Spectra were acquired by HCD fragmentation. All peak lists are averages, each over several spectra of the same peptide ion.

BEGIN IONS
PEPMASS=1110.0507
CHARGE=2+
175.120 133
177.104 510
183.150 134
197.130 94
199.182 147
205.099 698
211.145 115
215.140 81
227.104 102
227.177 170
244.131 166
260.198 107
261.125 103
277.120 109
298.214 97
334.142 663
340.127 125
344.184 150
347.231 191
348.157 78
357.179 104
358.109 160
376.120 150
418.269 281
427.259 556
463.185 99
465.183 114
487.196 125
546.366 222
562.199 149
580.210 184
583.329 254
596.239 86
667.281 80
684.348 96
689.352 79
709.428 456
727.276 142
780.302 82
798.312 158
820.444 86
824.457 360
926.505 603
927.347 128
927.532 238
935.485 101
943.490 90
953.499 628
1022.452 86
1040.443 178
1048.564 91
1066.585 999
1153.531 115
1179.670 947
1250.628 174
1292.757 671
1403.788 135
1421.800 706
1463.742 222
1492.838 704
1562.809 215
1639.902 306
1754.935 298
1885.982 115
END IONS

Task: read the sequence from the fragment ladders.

Precursor at m/z 1110.0507 and 2+, hence neutral mass 2218.087 Da.

Stepping through the y ions from the C-terminus, beginning from water plus a proton (19.018):
y2 260.198: +241.180 = a gap that fits K + L/I (order open)
y3 347.231: +87.033 = S
y4 418.269: +71.038 = A
y5 546.366: +128.097 = K
y6 709.428: +163.062 = Y
y7 824.457: +115.029 = D
y8 953.499: +129.042 = E
y9 1066.585: +113.086 = L/I
y10 1179.670: +113.085 = L/I
y11 1292.757: +113.087 = L/I
y12 1421.800: +129.043 = E
y13 1492.838: +71.038 = A
y14 1639.902: +147.064 = F
y15 1754.935: +115.033 = D
y16 1885.982: +131.047 = M
Gap from the last y ion to MH+: 333.11 = a gap that fits M(+15.99) + W (order open)

From a start of one proton (1.007), the b ions read from the N-terminal end:
b2 205.099: +204.092 = a gap that fits F + G (order open)
b3 334.142: +129.043 = E
b4 465.183: +131.041 = M
b5 580.210: +115.027 = D
b6 727.276: +147.066 = F
b7 798.312: +71.036 = A
b9 1040.443: +242.131 = a gap that fits E + L/I, or K + N (order open)
b10 1153.531: +113.088 = L/I

Reading, N- to C-terminus: [204.092]EMDFAELLLEDYKAS[241.180] (unresolved stretches are given as masses). Each L may be isoleucine.

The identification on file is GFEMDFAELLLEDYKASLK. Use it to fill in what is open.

GF accounts for the 204.092 gap (calc. 204.090).
LK accounts for the 241.180 gap (calc. 241.179).
Peptide mass: 2218.087 Da (calculated).

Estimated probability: 0.99
Fragment assignments: a2+ 177.104; int(LL-CO) 199.182; b2+ 205.099; int(LL) 227.177; y2+ 260.198; int(FE) 277.120; b3+ 334.142; y3+ 347.231; int(FAE) 348.157; int(EMD-H2O) 358.109; int(EMD) 376.120; y4+ 418.269; int(AELL) 427.259; int(DFAE) 463.185; b4+ 465.183; y5+ 546.366; b5-H2O+ 562.199; b5+ 580.210; y6+ 709.428; b6+ 727.276; b7-H2O+ 780.302; b7+ 798.312; y7+ 824.457; y8-H2O+ 935.485; y16++ 943.490; y8+ 953.499; b9+ 1040.443; y9-H2O+ 1048.564; y9+ 1066.585; b10+ 1153.531; y10+ 1179.670; y11+ 1292.757; y12-H2O+ 1403.788; y12+ 1421.800; y13+ 1492.838; y14+ 1639.902; y15+ 1754.935; y16+ 1885.982